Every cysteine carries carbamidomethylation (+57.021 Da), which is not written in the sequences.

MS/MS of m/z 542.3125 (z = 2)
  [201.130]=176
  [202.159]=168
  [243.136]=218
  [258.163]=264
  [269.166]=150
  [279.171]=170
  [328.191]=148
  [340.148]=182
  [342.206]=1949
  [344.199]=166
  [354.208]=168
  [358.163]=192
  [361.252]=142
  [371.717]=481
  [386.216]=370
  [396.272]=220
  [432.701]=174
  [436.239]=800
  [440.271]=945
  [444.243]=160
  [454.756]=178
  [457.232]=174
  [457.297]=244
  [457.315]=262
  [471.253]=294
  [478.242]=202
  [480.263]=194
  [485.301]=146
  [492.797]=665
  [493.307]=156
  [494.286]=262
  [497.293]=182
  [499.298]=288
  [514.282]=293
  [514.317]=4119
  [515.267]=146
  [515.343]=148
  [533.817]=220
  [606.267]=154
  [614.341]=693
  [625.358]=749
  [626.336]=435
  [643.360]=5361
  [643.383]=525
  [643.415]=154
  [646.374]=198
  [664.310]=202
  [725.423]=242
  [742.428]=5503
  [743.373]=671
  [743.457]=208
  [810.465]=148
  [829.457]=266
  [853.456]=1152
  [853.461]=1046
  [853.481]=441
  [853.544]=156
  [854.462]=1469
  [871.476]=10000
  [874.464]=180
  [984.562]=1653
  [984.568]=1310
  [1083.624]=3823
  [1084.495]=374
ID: VIEVEGPRGK
Certainty: 99%
PTMs: none; Theoretical neutral mass: 1082.6084 Da; Error: +1.9 ppm; Cleavages seen: 6 of 9; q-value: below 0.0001
Peak assignments: 871.48 [y8], 742.43 [y7], 643.36 [y6], 514.32 [y5], 1083.62 [parent], 342.21 [b3], 984.56 [y9], 853.46 [y8-H2O], 440.27 [y4-NH3], 436.24 [y8 2+], 625.36 [y6-H2O], 371.72 [y7 2+], 626.34 [y6-NH3], 471.25 [int. IEVE], 457.30 [y4], 243.14 [int. IE], 358.16 [int. EVE], 497.29 [y5-NH3]

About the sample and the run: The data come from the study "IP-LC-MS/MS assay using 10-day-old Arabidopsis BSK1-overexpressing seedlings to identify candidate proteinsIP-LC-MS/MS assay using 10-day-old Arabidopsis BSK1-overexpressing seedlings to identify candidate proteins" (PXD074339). Sample species: Arabidopsis thaliana. The study seeks proteins that interact with the kinase BSK1 in Arabidopsis. The sample: material: seedlings; time: 10 days; extract: anti-GFP immunoprecipitation. The peptides come from proteins digested with trypsin. The spectra come from timsTOF Pro, and fragmentation was by CID.